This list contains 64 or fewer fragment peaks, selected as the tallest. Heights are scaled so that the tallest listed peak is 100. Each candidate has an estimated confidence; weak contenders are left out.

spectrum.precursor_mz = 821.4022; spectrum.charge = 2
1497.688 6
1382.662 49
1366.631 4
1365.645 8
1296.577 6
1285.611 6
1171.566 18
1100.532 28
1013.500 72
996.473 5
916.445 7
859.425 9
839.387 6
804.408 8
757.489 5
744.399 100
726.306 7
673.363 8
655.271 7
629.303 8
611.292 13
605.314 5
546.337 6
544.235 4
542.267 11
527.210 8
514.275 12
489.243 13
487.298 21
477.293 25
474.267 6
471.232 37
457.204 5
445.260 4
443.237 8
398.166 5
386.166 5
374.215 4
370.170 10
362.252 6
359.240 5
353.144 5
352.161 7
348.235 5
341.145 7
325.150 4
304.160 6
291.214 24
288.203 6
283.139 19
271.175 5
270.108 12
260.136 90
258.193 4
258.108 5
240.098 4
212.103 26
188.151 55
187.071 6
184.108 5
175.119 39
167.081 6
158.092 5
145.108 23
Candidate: (+144.10)-DPNASPGDAGEQAIR
Probability: 99%
PTMs: an iTRAQ 4-plex tag on the N-terminus
Precursor mass error: +1.4 ppm
From protein: Vinculin (Vcl, Q64727)
Species: Mus musculus
Observed mass: 1640.790 Da
Peak annotations: 145.108: tag ion; 158.092: y1-NH3; 175.119: y1; 184.108: internal PN-CO; 187.071: internal DA; 212.103: internal PN; 240.098: internal EQ-H2O; 258.108: internal EQ; 260.136: b1; 270.108: internal PGD; 271.175: y2-NH3; 283.139: internal PNA; 288.203: y2; 341.145: internal PGDA; 359.240: y3; 370.170: internal PNAS; 386.166: internal AGEQ; 398.166: internal PGDAG; 443.237: a3; 471.232: b3; 487.298: y4; 514.275: a4; 527.210: internal PGDAGE; 542.267: b4; 611.292: b5-H2O; 629.303: b5; 673.363: y6; 744.399: y7; 859.425: y8; 916.445: y9; 996.473: y10-NH3; 1013.500: y10; 1100.532: y11; 1171.566: y12; 1285.611: y13; 1365.645: y14-NH3; 1382.662: y14

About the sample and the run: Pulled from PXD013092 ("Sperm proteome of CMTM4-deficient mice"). Species of origin: Mus musculus. The sample: material: sperm; itraq mix: Cmtm4 knockout and wild type. Peptides were produced with trypsin as the protease. Instrument used: Q Exactive.